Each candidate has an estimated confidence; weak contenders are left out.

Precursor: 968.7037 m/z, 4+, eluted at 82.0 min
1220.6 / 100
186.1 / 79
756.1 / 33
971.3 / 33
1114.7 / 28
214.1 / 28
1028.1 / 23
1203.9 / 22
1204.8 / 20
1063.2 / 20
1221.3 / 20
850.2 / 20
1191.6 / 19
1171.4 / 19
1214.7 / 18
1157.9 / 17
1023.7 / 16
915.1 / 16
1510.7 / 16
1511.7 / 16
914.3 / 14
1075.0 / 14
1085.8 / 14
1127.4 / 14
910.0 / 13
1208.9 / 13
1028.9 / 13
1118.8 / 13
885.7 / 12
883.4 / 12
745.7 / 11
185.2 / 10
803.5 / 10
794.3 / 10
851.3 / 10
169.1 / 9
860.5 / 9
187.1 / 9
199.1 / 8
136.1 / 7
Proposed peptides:
  NVSTESGENEEKSEVQAIIESTPELDMDKDLSGYK (prob. 0.90)
Intensity explained: 60% | Backbone bonds with an ion: 12 of 34 | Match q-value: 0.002 | From protein: C-Jun-amino-terminal kinase-interacting protein 4 (Spag9, Q58A65) | Residues: 327-361 | Precursor neutral mass: 3870.786 Da | Order taken from the database: N1-V2, G7-V15, I19-E20, S21-T22, P23-L25, D26-K35
Matched peaks:
1220.6 / 100 <y33³⁺>
186.1 / 79 <a2>
756.1 / 33 <y13²⁺>
971.3 / 33 <y17²⁺>
1114.7 / 28 <y30³⁺>
214.1 / 28 <b2>
1028.1 / 23 <n/a>
1203.9 / 22 <n/a>
1204.8 / 20 <n/a>
1063.2 / 20 <y19²⁺>
1221.3 / 20 <n/a>
850.2 / 20 <y15²⁺>
1191.6 / 19 <y32³⁺>
1171.4 / 19 <y10>
1214.7 / 18 <n/a>
1157.9 / 17 <y31³⁺>
1023.7 / 16 <n/a>
915.1 / 16 <n/a>
1510.7 / 16 <y13>
1511.7 / 16 <y13 iso1>
914.3 / 14 <n/a>
1075.0 / 14 <n/a>
1085.8 / 14 <y29³⁺>
1127.4 / 14 <y20²⁺>
910.0 / 13 <b17²⁺>
1208.9 / 13 <n/a>
1028.9 / 13 <n/a>
1118.8 / 13 <n/a>
885.7 / 12 <n/a>
883.4 / 12 <n/a>
745.7 / 11 <n/a>
185.2 / 10 <n/a>
803.5 / 10 <n/a>
794.3 / 10 <n/a>
851.3 / 10 <n/a>
169.1 / 9 <n/a>
860.5 / 9 <n/a>
187.1 / 9 <n/a>
199.1 / 8 <n/a>
136.1 / 7 <immonium Y>

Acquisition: The analysed material came from Mus musculus. Brain subcellular fractionation gave CHAPS-solubilised synaptic membranes; co-IP used anti-CTNND2 or IgG cross-linked to protein G magnetic beads; on-bead trypsin/LysC digestion; C18 StageTip desalting; LC-MS/MS on an Orbitrap Fusion. Conditions of this sample: strain: Swiss; material: brain synaptic membrane fraction; time: postnatal day 15. Proteolytic enzyme: trypsin. Fragment spectra were generated by HCD and measured on Orbitrap Fusion. Fragment masses are of low resolution, good to about 0.5 m/z.